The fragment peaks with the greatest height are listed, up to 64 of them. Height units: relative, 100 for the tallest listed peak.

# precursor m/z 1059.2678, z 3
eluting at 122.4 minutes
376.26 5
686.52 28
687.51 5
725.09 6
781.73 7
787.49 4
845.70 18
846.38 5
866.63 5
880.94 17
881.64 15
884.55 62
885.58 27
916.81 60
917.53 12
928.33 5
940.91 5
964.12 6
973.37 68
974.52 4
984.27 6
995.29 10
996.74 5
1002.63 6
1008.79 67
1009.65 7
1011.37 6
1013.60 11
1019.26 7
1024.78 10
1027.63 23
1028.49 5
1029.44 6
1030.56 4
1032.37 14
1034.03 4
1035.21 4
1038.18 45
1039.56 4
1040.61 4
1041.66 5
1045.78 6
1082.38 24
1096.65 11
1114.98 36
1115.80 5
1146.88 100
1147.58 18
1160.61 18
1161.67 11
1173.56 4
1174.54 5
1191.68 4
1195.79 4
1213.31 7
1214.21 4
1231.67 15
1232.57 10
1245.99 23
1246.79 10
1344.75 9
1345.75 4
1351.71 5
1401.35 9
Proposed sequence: [+229.1629]-GLQVRPAPLSAELQAALAM[+15.9949]EPTPGGVK[+229.1629] [0.99]
Modified residues: a TMT 6/10/11-plex tag on the N-terminus, oxidation on M19 and a TMT 6/10/11-plex tag on K27
Protein: Diphosphomevalonate decarboxylase (MVD, P53602)
Residues: 342-368
Species: Homo sapiens
Measured neutral mass: 3174.782 Da
Fragment assignments: 376.26: y1 | 686.52: y5 | 787.49: y6 | 884.55: y7 | 1013.60: y8 | 1160.61: y9 | 1231.67: y10 | 1344.75: y11 | 725.09: b12^2 | 845.70: b14^2 | 880.94: b15^2 | 916.81: b16^2 | 973.37: b17^2 | 1008.79: b18^2 | 1082.38: b19^2 | 1146.88: b20^2 | 1245.99: b22^2 | 866.63: y7-H2O | 687.51: y5 iso1 | 885.58: y7 iso1 | 1232.57: y10 iso1 | 1345.75: y11 iso1

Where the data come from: Source species: Homo sapiens. Digestion: trypsin. Instrument = Orbitrap Fusion Lumos; fragmentation = CID. Fragment masses are of low resolution, good to about 0.5 m/z.